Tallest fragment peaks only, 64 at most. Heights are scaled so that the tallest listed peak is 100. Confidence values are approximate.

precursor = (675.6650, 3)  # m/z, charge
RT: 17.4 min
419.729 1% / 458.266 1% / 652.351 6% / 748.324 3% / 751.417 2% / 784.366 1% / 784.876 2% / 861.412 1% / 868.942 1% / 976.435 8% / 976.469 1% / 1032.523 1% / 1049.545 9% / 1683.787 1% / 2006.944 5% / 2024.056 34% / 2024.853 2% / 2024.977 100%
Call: FRAEEDIDPNSVH[Carbamidomethyl]SVPR (0.40)
Marked peaks: 2024.977 [p], 1049.545 [y9], 976.435 [b8], 652.351 [y5], 748.324 [b6], 751.417 [y6], 861.412 [b7], 458.266 [y4], 1032.523 [y9-NH3], 419.729 [y7 2+]

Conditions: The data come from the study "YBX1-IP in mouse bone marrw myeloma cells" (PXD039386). Species of origin: Mus musculus. The protein sample was treated with trypsin for digestion. MS2 spectra: CID, acquired on Q Exactive HF.